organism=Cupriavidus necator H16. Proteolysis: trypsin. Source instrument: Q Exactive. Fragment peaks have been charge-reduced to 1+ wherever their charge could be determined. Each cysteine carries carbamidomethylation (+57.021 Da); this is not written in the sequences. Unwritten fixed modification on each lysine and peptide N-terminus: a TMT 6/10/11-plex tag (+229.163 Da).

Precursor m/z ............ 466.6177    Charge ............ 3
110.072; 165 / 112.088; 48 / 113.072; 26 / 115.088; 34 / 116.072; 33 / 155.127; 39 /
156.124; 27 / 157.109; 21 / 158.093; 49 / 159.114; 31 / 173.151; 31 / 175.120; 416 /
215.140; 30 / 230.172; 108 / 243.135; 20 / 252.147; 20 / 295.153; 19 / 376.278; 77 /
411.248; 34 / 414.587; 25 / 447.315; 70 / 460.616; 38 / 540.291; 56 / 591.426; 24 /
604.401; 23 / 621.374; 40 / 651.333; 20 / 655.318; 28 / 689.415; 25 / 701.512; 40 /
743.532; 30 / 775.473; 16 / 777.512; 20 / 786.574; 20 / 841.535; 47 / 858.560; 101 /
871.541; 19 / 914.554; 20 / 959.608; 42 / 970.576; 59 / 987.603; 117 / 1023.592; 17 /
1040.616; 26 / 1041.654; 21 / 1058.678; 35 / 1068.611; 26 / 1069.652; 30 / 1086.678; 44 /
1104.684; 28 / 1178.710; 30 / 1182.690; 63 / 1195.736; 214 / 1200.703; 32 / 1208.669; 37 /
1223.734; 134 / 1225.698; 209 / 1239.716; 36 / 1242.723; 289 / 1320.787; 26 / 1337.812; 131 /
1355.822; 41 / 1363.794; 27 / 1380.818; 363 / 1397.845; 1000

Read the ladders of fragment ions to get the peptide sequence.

Given a precursor m/z of 466.6177 and a charge of 3+, the neutral mass equals 1396.831 Da.

Here is the y series, read from the C-terminus and starting from water plus a proton (19.018):
y1 175.120: +156.102 = R
y3 411.248: +236.128 = a gap that could be H + V
y4 540.291: +129.043 = E
y5 655.318: +115.027 = D
Last y ion to MH+: 742.52 = a gap that could be K(+229.16) + R, after taking off the terminal +229.16

b ladder (N-terminus first), start = proton (1.007):
b2 743.532: +742.525 = a gap that could be K(+229.16) + R, after taking off the terminal +229.16
b3 858.560: +115.028 = D
b4 987.603: +129.043 = E
b5 1086.678: +99.075 = V
b6 1223.734: +137.056 = H
From the last b ion up to MH+ less water: 156.09 = R

Reading, N- to C-terminus: (742.525 Da)DEVHR (unresolved stretches are given as masses).

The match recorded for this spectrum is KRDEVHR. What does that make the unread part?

(+229.16)-K(+229.16)R accounts for the 742.525 gap (calc. 742.522).
The peptide's calculated mass is 1396.830 Da.

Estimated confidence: almost certain
Peak annotations:
- 110.072: immonium H
- 112.088: immonium R-NH3
- 157.109: y1-H2O
- 158.093: y1-NH3
- 175.120: y1
- 230.172: intact tag
- 295.153: y2-NH3
- 411.248: y3
- 460.616: prec-H2O 3+
- 540.291: y4
- 655.318: y5
- 743.532: b2
- 841.535: b3-NH3
- 858.560: b3
- 959.608: a4
- 970.576: b4-NH3
- 987.603: b4
- 1058.678: a5
- 1069.652: b5-NH3
- 1086.678: b5
- 1195.736: a6
- 1223.734: b6
- 1397.845: prec